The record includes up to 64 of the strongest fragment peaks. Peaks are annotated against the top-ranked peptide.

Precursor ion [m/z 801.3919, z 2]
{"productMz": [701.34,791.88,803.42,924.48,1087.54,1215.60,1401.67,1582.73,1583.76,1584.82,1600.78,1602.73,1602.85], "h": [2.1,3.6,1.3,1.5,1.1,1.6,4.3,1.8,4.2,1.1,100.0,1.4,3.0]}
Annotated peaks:
701.34,y12 2+
924.48,y8
1087.54,y9
1215.60,y10
1401.67,y12
Best candidate: SLGEQYKNTAYAEK
Confidence: highly likely
Mods: none | Bonds covered: 4 of 13 | Protein match: Outer membrane protein assembly factor BamD (bamD, A0A3M7TGE9) | Location: 670-683 | Measured neutral mass: 1600.769 Da | Residues the ladder does not order: S1-L2, G3-E4, K7-K14

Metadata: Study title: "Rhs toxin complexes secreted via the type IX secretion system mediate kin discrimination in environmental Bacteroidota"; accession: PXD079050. Sample species: Chryseobacterium nematophagum. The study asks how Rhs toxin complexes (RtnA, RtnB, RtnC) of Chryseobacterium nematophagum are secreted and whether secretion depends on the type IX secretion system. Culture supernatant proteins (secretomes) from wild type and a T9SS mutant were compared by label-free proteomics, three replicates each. Sample details: material: culture supernatant (secreted proteins); time: overnight culture; extract: TCA precipitation. Digestion: trypsin. The instrument used was timsTOF HT.